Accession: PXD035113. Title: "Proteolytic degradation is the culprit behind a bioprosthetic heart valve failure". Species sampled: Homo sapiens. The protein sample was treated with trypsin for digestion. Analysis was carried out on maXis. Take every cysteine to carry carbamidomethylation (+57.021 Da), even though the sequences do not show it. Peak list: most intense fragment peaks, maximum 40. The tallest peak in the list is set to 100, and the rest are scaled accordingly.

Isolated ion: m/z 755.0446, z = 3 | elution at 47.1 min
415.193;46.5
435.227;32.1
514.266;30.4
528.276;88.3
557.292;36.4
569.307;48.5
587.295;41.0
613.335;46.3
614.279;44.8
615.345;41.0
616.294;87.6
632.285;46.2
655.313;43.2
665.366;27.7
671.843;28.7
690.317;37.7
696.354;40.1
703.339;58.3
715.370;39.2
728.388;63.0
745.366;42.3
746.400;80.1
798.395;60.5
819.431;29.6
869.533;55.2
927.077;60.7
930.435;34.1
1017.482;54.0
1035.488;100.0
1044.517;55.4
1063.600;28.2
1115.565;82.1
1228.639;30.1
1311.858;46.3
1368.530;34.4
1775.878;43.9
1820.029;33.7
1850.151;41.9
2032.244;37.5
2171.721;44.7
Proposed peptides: {"STQDTVIALDALSAYWIASHT": "probable"}
Matched intensity: 34%
Backbone bonds with an ion: 7 of 20
Order not fixed by the main ion series: S1-V6, A8-D10, S13-W16, A18-T21
Interpreted peaks:
415.193;46.5 = y4
435.227;32.1 = ?
514.266;30.4 = ?
528.276;88.3 = y5
557.292;36.4 = ?
569.307;48.5 = ?
587.295;41.0 = ?
613.335;46.3 = ?
614.279;44.8 = b6-18
615.345;41.0 = ?
616.294;87.6 = ?
632.285;46.2 = b6
655.313;43.2 = ?
665.366;27.7 = ?
671.843;28.7 = ?
690.317;37.7 = ?
696.354;40.1 = ?
703.339;58.3 = ?
715.370;39.2 = ?
728.388;63.0 = ?
745.366;42.3 = b7
746.400;80.1 = ?
798.395;60.5 = b8-18
819.431;29.6 = ?
869.533;55.2 = ?
927.077;60.7 = ?
930.435;34.1 = ?
1017.482;54.0 = y9-18
1035.488;100.0 = y9
1044.517;55.4 = b10
1063.600;28.2 = ?
1115.565;82.1 = b11
1228.639;30.1 = b12
1311.858;46.3 = ?
1368.530;34.4 = ?
1775.878;43.9 = ?
1820.029;33.7 = ?
1850.151;41.9 = ?
2032.244;37.5 = ?
2171.721;44.7 = ?